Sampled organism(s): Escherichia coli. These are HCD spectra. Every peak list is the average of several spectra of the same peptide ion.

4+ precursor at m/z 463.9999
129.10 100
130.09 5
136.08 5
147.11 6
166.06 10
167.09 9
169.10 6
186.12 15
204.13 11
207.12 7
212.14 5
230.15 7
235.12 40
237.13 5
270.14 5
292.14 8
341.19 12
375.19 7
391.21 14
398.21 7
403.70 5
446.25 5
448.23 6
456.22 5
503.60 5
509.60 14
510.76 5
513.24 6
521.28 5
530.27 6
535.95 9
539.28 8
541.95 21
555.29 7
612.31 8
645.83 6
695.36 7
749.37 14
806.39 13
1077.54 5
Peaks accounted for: y1 147.11 | y2 204.13 | y3 398.21 | y4 513.24 | y5 612.31 | y6 749.37 | y6++ 375.19 | y7 806.39 | y7++ 403.70 | y9++ 510.76 | y10 1077.54 | y10++ 539.28 | y12++ 645.83 | y13++ 695.36 | y14+++ 509.60 | y15+++ 541.95 | b2 230.15 | y1-H2O 129.10 | y1-NH3 130.09 | y2-H2O 186.12 | y10-H2O++ 530.27 | b2-H2O 212.14 | b4-H2O 446.25 | int. PHVN 448.23
Sequence: TKPHVNVGTIGHVDH(cam)GK
Confidence in the match: 0.45
Alternatives: TKPHVNVGTIGH(cam)VDHGK, probability 0.45; TKPHVNVGTIGHVD(cam)HGK, probability 0.05
Localization is not certain.